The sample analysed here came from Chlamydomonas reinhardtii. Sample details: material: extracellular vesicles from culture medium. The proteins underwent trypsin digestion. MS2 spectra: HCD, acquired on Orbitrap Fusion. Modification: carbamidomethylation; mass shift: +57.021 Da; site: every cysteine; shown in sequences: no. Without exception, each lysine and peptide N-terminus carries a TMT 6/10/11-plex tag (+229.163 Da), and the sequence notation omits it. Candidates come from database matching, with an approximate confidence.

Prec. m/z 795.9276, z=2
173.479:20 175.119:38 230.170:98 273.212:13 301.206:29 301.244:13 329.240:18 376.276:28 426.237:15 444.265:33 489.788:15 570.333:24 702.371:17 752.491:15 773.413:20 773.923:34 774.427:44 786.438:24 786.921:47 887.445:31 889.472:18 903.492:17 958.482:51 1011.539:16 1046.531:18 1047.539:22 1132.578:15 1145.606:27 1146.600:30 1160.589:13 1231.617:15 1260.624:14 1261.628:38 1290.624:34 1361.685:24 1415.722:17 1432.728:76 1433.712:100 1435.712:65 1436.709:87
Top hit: AGTGGEANAPFTLR
Confidence in the match: 99%
Also possible: n/a
Elemental formula: C66[13C]4H112N19[15N]O22; Precursor error: +2.6 ppm; Taxon: Chlamydomonas reinhardtii; Neutral mass: 1589.841 Da
Peak annotations:
  175.119 y1
  230.170 tag ion
  273.212 a1
  301.206 b1
  702.371 b6
  773.413 b7
  786.921 prec-H2O++
  887.445 b8
  889.472 y8
  958.482 b9
  1132.578 y11
  1290.624 y13